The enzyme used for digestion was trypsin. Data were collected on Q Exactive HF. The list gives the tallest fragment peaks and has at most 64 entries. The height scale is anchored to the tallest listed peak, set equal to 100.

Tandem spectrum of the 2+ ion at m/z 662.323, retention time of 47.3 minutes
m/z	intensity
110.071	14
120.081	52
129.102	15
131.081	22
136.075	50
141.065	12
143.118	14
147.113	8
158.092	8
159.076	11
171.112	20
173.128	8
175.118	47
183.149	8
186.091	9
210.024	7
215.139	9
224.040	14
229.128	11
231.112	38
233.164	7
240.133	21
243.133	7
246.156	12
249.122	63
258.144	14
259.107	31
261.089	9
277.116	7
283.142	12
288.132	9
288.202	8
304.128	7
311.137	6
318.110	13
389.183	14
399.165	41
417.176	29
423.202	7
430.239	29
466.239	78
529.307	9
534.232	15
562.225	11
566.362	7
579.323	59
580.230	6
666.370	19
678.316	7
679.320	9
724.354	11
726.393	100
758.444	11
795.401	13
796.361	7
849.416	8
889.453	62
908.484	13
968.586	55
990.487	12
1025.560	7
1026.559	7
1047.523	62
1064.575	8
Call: EFGTYFIGYAR (0.99)
PTMs: none; Matched intensity: 58%
Annotation:
y6: 726.393
y4: 466.239
a2: 249.122
y7: 889.453
y9: 1047.523
y5: 579.323
imm. F: 120.081
imm. Y: 136.075
y1: 175.118
b2-H2O: 259.107
b4-H2O: 417.176
int GT-CO: 131.081
int IG: 171.112
int IG-CO: 143.118
y2: 246.156
int YF-CO: 283.142
int GT-H2O: 141.065
int GT: 159.076
y2-NH3: 229.128
y1-NH3: 158.092
b2: 277.116
int YF: 311.137